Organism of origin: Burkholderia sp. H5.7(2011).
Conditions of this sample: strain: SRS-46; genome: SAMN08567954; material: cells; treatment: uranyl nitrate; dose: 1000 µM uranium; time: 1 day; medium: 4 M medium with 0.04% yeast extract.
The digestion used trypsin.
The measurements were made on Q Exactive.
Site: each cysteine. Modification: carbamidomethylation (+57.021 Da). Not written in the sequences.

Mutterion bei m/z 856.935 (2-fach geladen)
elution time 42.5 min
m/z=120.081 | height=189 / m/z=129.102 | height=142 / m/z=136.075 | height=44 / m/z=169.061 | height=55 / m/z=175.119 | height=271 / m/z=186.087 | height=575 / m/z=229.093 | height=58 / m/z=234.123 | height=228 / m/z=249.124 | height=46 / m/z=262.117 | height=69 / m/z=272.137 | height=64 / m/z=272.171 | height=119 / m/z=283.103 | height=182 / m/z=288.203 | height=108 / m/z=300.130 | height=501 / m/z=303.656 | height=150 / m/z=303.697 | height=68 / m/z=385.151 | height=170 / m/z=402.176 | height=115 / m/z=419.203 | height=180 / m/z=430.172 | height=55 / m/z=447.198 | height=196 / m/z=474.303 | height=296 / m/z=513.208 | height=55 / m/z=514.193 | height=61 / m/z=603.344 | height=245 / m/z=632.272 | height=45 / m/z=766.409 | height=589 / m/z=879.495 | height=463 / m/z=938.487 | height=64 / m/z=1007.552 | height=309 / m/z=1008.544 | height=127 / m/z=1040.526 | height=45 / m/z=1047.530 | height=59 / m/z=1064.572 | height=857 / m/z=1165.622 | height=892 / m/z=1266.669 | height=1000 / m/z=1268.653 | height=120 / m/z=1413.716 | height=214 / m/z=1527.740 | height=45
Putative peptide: ANNFTTGQIYESVIR, 0.99
Formula: C75H117N21O25; Theoretical neutral mass: 1711.8529 Da; Bond coverage: 12 of 14; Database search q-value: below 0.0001; Measured neutral mass: 1711.855 Da; Residues whose order the peaks leave open: A1-N2, S12-V13
Peaks accounted for:
- 120.081: immonium F
- 136.075: immonium Y
- 169.061: b2-NH3
- 175.119: y1
- 186.087: b2
- 229.093: internal NN
- 234.123: internal NF-CO
- 249.124: internal FT
- 262.117: internal NF
- 272.137: a3
- 283.103: b3-NH3
- 288.203: y2
- 300.130: b3
- 419.203: a4
- 430.172: b4-NH3
- 447.198: b4
- 474.303: y4
- 603.344: y5
- 632.272: b6-NH3
- 766.409: y6
- 879.495: y7
- 1007.552: y8
- 1064.572: y9
- 1165.622: y10
- 1266.669: y11